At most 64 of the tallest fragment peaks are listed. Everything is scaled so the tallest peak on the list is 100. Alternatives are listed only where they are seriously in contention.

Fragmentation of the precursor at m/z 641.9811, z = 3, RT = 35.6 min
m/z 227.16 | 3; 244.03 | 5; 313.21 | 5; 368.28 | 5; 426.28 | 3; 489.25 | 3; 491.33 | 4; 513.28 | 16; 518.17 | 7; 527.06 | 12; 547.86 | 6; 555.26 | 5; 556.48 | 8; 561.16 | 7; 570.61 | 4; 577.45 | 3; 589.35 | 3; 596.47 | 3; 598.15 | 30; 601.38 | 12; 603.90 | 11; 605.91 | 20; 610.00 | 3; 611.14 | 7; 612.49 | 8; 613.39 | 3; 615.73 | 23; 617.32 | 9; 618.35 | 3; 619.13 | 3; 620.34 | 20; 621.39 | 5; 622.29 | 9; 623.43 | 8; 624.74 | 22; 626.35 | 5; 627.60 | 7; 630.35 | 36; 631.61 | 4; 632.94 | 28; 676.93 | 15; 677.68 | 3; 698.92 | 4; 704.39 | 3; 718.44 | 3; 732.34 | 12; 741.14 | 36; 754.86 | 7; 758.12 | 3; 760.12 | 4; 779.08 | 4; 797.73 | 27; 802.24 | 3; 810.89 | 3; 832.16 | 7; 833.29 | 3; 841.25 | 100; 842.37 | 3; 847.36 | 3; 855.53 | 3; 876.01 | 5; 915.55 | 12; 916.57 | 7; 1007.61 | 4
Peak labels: y4 (489.25), y5 +H (626.35), y8(2+) +ARQ (491.33), y9(2+) +L (547.86), y10(2+) +E (612.49), y11(2+) +E (676.93), y12(2+) +Q (741.14), y13(2+) +L (797.73), y14(2+) +S (841.25), b2 +DQ (244.03), b12(2+) (718.44), b14(2+) +AN (810.89), b4-H2O (426.28), y12-NH3(2+) or y12-H2O(2+) (732.34)
Assignment: DQSLQEELARQHANER (confident, 99%)
Calculated monoisotopic mass: 1922.9195 Da
Mass error: +1.0 ppm
Matched intensity: 36%
Cleavages seen: 10 of 15
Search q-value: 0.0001
Protein match: Alpha-actinin-2 (Actn2, Q9JI91)
Location: 622-637
Species: Mus musculus
Order not shown by the fragments: D1-Q2, A9-Q11, A13-N14, E15-R16

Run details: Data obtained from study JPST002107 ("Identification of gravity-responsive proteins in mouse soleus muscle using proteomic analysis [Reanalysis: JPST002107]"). The analysed material came from Mus musculus. Conditions of this sample: strain: C57BL/6J; material: soleus muscle; treatment: hindlimb unloading. The peptides come from proteins digested with trypsin. The peptides were measured on LTQ Orbitrap Elite. Expect fragment mass errors of up to 0.5 m/z.